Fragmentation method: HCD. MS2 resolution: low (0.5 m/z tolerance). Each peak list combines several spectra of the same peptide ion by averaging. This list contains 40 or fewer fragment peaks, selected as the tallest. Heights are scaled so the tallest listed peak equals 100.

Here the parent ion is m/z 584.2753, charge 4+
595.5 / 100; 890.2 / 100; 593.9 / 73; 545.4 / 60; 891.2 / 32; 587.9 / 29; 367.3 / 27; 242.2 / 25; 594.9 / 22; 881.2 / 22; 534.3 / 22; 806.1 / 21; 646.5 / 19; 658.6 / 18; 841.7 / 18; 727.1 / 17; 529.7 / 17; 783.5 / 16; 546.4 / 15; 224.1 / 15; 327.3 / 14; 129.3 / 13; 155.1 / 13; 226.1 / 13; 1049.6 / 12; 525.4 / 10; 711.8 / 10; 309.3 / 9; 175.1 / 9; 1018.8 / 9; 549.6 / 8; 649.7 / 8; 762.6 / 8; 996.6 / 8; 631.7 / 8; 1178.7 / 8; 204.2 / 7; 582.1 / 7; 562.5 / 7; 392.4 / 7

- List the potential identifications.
  SNPGSLPASAHHEHEHTPLC[+57.0215]R - confident, 99%

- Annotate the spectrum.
  890.2: y15++
593.9: y15+++
545.4: y4
806.1: y13++
646.5: y5
658.6: y10++
841.7: y14++
727.1: y11++
783.5: y6
546.4: y4 isotope
327.3: b7++
1049.6: y8
525.4: y8++
711.8: b14++ or y19+++
175.1: y1
1018.8: y18++
762.6: y12++
631.7: y16+++
1178.7: y9
392.4: y6++

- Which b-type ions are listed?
  b7.

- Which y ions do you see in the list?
  y1, y4, y5, y6, y8, y9, y10, y11, y12, y13, y14, y15, y16 and y18.

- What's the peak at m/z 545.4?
  The identity of the m/z 545.4 peak is y4: the last 4 residues (PLCR), charge 1+.